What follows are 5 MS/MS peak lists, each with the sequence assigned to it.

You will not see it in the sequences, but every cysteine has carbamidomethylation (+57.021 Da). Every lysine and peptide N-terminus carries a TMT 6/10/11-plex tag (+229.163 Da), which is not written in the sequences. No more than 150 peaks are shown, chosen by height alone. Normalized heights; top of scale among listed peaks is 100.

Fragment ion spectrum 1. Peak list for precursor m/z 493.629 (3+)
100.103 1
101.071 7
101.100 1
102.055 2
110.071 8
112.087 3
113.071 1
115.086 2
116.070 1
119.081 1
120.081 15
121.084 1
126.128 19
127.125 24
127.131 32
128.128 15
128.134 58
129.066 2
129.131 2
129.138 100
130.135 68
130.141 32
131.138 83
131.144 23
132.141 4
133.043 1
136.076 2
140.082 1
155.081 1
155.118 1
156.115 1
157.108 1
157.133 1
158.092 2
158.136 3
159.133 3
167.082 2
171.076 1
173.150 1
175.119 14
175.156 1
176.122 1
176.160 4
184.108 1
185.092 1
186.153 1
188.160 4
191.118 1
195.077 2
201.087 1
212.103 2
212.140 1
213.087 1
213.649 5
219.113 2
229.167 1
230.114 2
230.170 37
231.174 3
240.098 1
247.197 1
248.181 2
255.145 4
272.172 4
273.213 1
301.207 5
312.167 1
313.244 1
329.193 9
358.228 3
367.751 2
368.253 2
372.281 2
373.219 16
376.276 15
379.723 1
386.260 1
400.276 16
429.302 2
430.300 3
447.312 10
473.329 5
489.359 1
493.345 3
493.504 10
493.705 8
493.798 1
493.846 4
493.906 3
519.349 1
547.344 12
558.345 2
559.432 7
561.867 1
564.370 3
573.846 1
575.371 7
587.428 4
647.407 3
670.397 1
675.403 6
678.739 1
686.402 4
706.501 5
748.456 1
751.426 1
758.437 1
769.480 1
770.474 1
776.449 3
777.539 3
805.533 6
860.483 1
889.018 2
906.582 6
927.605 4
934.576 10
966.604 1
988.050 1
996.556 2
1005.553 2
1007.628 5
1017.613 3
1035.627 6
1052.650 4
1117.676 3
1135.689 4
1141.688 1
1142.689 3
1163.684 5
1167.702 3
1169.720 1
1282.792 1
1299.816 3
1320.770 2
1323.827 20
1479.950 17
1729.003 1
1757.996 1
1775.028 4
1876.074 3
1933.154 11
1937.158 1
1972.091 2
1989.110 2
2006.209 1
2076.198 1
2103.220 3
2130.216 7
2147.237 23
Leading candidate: AVFQTQQAK (prob. 99%)
Bonds covered: 8 of 8
Protein's organism: Homo sapiens
Order not shown by the fragments: none
Fragment annotation: Imm-Q (101.071); Imm-F (120.081); Imm-F 13C (121.084); reporter ion (126.128); reporter ion (127.125); reporter ion (127.131); reporter ion (128.128); reporter ion (128.134); reporter ion (129.131); reporter ion (129.138); reporter ion (130.135); reporter ion (130.141); reporter ion (131.138); reporter ion (131.144); reporter ion 13C (132.141); cleaved tag (230.170); cleaved tag 13C (231.174); a1 (273.213); b1 (301.207); a2 (372.281); y1 (376.276); b2 (400.276); y2-H2O (429.302); y2 (447.312); a3 (519.349); b3 (547.344); y3-NH3 (558.345); y3 (575.371); a4 (647.407); b4 (675.403); y4-NH3 (686.402); a5 (748.456); b5-H2O (758.437); b5 (776.449)

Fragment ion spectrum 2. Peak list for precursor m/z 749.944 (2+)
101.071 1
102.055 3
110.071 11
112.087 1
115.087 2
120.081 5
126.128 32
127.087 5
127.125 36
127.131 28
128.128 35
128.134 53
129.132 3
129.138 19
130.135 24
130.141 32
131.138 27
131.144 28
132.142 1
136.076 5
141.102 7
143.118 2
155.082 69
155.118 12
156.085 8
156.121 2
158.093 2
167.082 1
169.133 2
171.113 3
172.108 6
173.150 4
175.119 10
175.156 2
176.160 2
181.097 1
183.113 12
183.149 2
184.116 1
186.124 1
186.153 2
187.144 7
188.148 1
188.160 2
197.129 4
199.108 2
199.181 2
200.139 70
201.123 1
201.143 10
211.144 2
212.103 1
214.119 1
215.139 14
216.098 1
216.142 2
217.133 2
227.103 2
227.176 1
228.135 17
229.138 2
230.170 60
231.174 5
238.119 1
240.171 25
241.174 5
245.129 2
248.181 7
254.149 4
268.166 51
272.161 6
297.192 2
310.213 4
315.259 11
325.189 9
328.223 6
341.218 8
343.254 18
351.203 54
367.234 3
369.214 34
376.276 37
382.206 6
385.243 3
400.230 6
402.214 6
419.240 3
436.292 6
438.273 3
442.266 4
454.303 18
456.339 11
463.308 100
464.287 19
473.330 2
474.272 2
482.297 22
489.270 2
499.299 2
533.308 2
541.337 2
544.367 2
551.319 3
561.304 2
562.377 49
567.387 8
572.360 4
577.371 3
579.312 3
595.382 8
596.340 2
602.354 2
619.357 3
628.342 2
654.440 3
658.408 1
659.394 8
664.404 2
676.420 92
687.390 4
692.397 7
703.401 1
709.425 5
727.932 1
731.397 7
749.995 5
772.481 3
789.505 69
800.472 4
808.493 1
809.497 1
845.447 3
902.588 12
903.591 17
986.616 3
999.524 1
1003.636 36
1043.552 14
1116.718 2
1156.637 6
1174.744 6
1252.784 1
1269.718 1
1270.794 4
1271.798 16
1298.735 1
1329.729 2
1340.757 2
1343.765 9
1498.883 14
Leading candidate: ILPTPETVPFR (prob. 90%)
Bonds covered: 6 of 10
Protein's organism: Homo sapiens
Order not shown by the fragments: P3-T4, P5-E6, T7-V8, P9-F10
Fragment annotation: Imm-E (102.055); Imm-R-NH3 (112.087); Imm-F (120.081); reporter ion (126.128); reporter ion (127.125); reporter ion (127.131); reporter ion (128.128); reporter ion (128.134); reporter ion (129.132); reporter ion (129.138); reporter ion (130.135); reporter ion (130.141); reporter ion (131.138); reporter ion (131.144); reporter ion 13C (132.142); y1-NH3 (158.093); y1 (175.119); cleaved tag (230.170); cleaved tag 13C (231.174); a1 (315.259); b1 (343.254); y3-NH3 (402.214); y3 (419.240); b2 (456.339); y5 (619.357); b4 (654.440); y7 (845.447); y9 (1043.552); y10 (1156.637); precursor (1498.883)

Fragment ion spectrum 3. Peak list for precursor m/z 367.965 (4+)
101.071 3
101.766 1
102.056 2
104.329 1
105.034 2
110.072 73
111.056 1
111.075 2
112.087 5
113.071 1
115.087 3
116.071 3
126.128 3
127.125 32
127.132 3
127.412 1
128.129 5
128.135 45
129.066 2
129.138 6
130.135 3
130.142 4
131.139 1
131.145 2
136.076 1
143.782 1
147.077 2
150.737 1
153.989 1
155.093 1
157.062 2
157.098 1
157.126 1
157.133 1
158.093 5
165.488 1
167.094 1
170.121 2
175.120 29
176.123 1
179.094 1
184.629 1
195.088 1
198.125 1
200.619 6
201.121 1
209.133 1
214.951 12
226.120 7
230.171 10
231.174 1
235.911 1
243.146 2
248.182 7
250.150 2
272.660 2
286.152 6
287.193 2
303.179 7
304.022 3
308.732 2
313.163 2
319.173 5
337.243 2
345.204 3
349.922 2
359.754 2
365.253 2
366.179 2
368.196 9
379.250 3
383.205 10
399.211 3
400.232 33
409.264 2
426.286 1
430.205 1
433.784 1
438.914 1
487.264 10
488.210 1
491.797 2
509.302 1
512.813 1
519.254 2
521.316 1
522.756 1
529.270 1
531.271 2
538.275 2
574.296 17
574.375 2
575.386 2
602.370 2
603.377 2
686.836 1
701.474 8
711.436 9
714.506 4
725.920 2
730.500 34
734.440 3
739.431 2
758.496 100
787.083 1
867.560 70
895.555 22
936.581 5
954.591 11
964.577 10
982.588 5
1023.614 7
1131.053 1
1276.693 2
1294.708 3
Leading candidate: GKGGHSSPQR (prob. 99%)
Bonds covered: 8 of 9
Protein's organism: Homo sapiens
Order not shown by the fragments: K2-G3
Fragment annotation: Imm-Q (101.071); Imm-H (110.072); Imm-H 13C (111.075); Imm-R-NH3 (112.087); reporter ion (126.128); reporter ion (127.125); reporter ion (127.132); reporter ion (128.129); reporter ion (128.135); reporter ion (129.138); reporter ion (130.135); reporter ion (130.142); reporter ion (131.139); reporter ion (131.145); y1-NH3 (158.093); internal GH-CO (167.094); y1 (175.120); y1 13C (176.123); internal GH (195.088); internal PQ-CO (198.125); y3++ (200.619); y3++ 13C (201.121); internal PQ (226.120); cleaved tag (230.171); cleaved tag 13C (231.174); y2-NH3 (286.152); b1 (287.193); y2 (303.179); y3-NH3 (383.205); y3 (400.232); y4 (487.264); b6++ (491.797); y5 (574.296); b3 (701.474); a4 (730.500); b4 (758.496); a5 (867.560); b5 (895.555); a6 (954.591); b6-H2O (964.577); b6 (982.588)

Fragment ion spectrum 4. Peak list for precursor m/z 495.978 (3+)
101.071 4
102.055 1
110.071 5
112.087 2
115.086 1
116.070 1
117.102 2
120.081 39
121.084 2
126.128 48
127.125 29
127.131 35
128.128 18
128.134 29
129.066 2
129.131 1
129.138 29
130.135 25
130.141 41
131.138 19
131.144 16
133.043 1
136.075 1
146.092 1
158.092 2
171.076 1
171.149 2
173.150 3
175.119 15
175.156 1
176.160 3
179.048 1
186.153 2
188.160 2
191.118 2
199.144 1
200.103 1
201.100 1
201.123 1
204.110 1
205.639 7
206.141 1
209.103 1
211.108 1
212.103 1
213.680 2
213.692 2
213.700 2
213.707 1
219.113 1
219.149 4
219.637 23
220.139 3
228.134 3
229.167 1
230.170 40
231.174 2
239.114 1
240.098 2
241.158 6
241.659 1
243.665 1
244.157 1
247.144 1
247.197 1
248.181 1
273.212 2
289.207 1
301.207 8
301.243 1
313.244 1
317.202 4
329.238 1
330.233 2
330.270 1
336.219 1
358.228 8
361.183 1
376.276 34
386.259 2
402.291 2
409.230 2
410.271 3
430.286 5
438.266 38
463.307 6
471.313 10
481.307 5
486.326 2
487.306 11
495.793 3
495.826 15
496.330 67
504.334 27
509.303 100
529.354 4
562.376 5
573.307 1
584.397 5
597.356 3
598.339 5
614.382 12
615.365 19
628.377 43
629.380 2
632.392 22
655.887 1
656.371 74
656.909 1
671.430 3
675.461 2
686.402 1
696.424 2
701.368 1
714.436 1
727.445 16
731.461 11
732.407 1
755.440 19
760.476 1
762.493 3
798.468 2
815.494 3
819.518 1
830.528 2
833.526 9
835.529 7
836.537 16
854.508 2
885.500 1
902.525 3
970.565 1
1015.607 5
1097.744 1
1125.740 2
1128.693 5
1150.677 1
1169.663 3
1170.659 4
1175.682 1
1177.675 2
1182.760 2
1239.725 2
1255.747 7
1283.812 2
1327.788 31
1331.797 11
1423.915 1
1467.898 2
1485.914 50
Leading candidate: QLLSPKGER (prob. 90%)
Bonds covered: 7 of 8
Protein's organism: Homo sapiens
Order not shown by the fragments: P5-K6
Fragment annotation: Imm-Q (101.071); Imm-E (102.055); Imm-R-NH3 (112.087); reporter ion (126.128); reporter ion (127.125); reporter ion (127.131); reporter ion (128.128); reporter ion (128.134); reporter ion (129.131); reporter ion (129.138); reporter ion (130.135); reporter ion (130.141); reporter ion (131.138); reporter ion (131.144); y1-NH3 (158.092); y1 (175.119); cleaved tag (230.170); cleaved tag 13C (231.174); a1 (330.233); b1 (358.228); y3 (361.183); b2 (471.313); b3 (584.397); b4 (671.430); y5-NH3 (798.468); y5 (815.494); y6-NH3 (885.500); y6 (902.525); y7 (1015.607); a6 (1097.744); b6 (1125.740); y8 (1128.693); b7 (1182.760); precursor (1485.914)

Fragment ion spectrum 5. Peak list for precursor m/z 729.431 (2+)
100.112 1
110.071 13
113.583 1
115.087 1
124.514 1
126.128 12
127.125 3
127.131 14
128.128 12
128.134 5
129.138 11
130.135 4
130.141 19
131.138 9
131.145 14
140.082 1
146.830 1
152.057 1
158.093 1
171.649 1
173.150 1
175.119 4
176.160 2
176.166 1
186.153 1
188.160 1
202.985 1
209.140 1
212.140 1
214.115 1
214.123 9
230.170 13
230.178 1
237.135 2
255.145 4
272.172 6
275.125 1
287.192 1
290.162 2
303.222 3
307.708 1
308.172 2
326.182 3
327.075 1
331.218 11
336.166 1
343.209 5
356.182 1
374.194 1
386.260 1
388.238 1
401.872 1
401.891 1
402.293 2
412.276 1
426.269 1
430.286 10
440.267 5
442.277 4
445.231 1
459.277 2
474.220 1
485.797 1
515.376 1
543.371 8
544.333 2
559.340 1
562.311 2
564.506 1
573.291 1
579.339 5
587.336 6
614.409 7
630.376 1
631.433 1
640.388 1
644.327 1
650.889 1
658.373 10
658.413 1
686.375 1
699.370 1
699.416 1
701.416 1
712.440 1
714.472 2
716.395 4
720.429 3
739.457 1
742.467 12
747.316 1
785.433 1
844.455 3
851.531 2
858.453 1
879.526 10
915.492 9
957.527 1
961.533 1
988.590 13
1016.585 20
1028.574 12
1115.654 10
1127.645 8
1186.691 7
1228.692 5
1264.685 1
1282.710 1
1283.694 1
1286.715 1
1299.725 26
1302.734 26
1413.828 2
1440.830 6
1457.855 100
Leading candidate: TVIAQHHVAPR (prob. 99%)
Bonds covered: 10 of 10
Protein's organism: Homo sapiens
Order not shown by the fragments: none
Fragment annotation: Imm-H (110.071); reporter ion (126.128); reporter ion (127.125); reporter ion (127.131); reporter ion (128.128); reporter ion (128.134); reporter ion (129.138); reporter ion (130.135); reporter ion (130.141); reporter ion (131.138); reporter ion (131.145); y1-NH3 (158.093); y1 (175.119); internal HV-CO (209.140); cleaved tag (230.170); internal HV (237.135); y2-NH3 (255.145); y2 (272.172); internal HH (275.125); a1 (303.222); internal HVA (308.172); y3-NH3 (326.182); b1 (331.218); y3 (343.209); internal HHV (374.194); a2 (402.293); b2-H2O (412.276); b2 (430.286); b6++ (440.267); y4 (442.277); internal HHVA (445.231); internal AQHH (474.220); a3 (515.376); b3 (543.371); y5-NH3 (562.311); y5 (579.339); b4 (614.409); y6-NH3 (699.370); a5 (714.472); y6 (716.395); precursor-H2O++ (720.429); b5 (742.467); y7 (844.455); a6 (851.531); b6 (879.526); y8 (915.492); a7 (988.590); b7 (1016.585); y9 (1028.574); b8 (1115.654); y10 (1127.645); b9 (1186.691); precursor (1457.855)

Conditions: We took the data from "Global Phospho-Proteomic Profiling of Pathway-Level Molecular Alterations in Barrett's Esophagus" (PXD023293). The biological source of the sample is Homo sapiens. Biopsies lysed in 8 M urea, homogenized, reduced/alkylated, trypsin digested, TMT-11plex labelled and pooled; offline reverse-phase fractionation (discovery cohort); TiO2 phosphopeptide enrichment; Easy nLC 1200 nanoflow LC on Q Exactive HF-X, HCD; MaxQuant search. Enzymatic digestion was performed using trypsin. The spectra were recorded on Q Exactive HF-X. Note that fragments of known charge are reported as if singly charged.